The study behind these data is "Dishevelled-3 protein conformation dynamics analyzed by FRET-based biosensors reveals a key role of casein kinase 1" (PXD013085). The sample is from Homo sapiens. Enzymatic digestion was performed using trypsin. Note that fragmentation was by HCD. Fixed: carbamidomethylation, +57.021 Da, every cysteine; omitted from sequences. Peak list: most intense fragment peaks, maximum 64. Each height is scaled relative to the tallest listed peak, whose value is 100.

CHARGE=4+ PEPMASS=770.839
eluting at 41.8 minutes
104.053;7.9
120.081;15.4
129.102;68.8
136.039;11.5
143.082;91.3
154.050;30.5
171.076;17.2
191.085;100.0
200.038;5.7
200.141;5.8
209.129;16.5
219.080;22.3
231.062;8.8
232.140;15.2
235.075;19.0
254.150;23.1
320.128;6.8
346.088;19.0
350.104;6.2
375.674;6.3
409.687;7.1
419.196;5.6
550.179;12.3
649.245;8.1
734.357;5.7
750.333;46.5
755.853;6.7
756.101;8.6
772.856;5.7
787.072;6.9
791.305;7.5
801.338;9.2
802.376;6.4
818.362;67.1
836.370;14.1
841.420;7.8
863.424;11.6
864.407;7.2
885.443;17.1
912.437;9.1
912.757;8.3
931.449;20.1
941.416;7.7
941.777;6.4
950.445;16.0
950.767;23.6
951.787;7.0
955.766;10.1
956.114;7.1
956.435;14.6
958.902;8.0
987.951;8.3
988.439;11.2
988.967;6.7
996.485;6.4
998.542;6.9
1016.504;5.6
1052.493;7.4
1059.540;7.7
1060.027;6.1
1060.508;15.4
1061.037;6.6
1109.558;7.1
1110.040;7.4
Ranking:
1. SMDQDFGVVKEEIS[Phospho]DDNARLPCFNGR at M+1 50%
2. S[Phospho]MDQDFGVVKEEISDDNARLPCFNGR at M+1 10%
Too few site-determining ions to place the modification firmly.
Observed mass: 3079.327 Da (M+1 peak)
Annotation for the leading candidate: 104.053 [M immonium]; 120.081 [F immonium]; 191.085 [a2]; 219.080 [b2]; 232.140 [y2]; 320.128 [DFG internal]; 375.674 [y6++]; 419.196 [DFGV internal]; 750.333 [y6]; 801.338 [y13++]; 863.424 [y7]